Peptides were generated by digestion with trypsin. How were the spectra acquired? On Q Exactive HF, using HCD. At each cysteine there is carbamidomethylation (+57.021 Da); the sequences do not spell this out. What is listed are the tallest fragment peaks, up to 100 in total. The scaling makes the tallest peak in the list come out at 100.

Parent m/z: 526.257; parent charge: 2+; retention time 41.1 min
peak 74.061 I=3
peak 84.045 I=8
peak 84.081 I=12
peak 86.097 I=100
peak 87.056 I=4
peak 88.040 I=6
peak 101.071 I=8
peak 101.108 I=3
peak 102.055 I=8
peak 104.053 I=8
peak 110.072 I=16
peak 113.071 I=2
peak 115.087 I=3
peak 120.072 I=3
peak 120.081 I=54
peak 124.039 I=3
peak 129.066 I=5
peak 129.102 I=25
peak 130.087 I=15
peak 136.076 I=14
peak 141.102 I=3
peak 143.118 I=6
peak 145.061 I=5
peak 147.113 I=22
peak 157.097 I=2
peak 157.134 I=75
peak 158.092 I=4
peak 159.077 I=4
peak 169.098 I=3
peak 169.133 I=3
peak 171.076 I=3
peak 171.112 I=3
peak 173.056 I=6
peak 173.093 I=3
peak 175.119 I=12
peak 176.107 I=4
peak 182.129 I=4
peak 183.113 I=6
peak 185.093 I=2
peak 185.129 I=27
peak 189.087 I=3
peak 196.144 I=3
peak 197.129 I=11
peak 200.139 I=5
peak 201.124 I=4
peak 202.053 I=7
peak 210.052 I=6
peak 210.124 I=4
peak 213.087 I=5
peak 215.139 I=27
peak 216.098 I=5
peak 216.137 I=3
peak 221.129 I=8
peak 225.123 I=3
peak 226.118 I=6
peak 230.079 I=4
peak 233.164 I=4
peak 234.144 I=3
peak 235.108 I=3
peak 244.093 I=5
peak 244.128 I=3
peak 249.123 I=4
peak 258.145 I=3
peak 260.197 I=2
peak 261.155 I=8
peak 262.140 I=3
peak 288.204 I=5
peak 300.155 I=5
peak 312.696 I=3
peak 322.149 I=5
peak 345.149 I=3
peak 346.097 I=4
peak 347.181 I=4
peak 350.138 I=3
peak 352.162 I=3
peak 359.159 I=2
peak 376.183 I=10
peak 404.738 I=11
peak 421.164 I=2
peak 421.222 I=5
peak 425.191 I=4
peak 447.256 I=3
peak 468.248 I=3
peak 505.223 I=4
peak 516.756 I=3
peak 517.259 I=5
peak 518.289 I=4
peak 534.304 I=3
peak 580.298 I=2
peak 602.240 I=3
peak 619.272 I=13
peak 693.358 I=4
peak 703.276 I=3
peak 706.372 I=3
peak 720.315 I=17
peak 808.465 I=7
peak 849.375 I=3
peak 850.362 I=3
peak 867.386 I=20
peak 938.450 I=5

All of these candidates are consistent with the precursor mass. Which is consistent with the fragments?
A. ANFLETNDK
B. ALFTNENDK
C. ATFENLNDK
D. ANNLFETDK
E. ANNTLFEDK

The answer is B. Totals of matched b and y ions: 3 for A, 8 for B, 4 for C, 2 for D and 2 for E.

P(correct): 0.99
Assigned peaks: 86.10 is Imm-L/I; 157.13 is a2+; 120.08 is Imm-F; 185.13 is b2+; 129.10 is y1-H2O+; 147.11 is y1+; 867.39 is y7+; 720.32 is y6+; 130.09 is y1-NH3+; 619.27 is y5+; 84.08 is Imm-K-NH3; 376.18 is y3+; 84.05 is Imm-E-H2O; 102.06 is Imm-E; 221.13 is int(FT-CO); 88.04 is Imm-D; 216.10 is int(TN); 244.09 is int(NE); 425.19 is y7-H2O++; 230.08 is int(ND); 87.06 is Imm-N; 505.22 is y4+; 249.12 is int(FT); 849.38 is y7-H2O+; 850.36 is y7-NH3+; 262.14 is y2+; 101.11 is Imm-K; 602.24 is y5-NH3+; 244.13 is y2-H2O+; 74.06 is Imm-T; 359.16 is y3-NH3+